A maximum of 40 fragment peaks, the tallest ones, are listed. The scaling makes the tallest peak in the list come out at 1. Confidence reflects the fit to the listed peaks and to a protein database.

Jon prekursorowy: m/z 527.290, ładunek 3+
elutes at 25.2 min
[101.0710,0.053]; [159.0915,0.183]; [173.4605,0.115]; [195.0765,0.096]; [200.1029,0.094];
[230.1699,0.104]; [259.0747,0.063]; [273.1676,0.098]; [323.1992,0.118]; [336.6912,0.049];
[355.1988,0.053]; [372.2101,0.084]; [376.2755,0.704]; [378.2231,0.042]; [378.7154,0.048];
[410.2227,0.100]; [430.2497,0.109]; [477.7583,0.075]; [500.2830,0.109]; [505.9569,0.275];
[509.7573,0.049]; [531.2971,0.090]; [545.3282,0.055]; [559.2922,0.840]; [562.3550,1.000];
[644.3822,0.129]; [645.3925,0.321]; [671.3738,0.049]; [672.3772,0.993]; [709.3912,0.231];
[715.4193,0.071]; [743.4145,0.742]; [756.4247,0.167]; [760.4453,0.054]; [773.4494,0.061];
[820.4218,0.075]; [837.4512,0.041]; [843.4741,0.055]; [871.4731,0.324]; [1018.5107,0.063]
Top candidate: (+229.16)-AEELAQM(+15.99)WK(+229.16)
Reliability: very high
Modifications: a TMT 6/10/11-plex tag on the N-terminus, oxidation on M7 and a TMT 6/10/11-plex tag on K9
Elemental formula: C65[13C]8H116N14[15N]2O20S
Theoretical neutral mass: 1578.8482 Da
Share of listed intensity explained: 86%
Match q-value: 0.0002
What each peak is:
101.0710 Q immonium
159.0915 W immonium
200.1029 int AQ
230.1699 tag ion
273.1676 y2-NH3^2+
323.1992 y3-CH4SO^2+
355.1988 y3^2+
376.2755 y1
430.2497 b2
505.9569 precursor-CH4SO^3+
531.2971 a3
545.3282 y2-NH3
559.2922 b3
562.3550 y2
644.3822 a4
645.3925 y3-CH4SO
672.3772 b4
709.3912 y3
715.4193 a5
743.4145 b5
773.4494 y4-CH4SO
820.4218 y4-NH3
837.4512 y4
843.4741 a6
871.4731 b6
1018.5107 b7

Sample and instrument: The sample was obtained from Homo sapiens. The sample: material: sperm from semen; clinical group: normal. Proteolytic enzyme: trypsin. The fragmentation method was HCD, and the measurements were made on Orbitrap Fusion.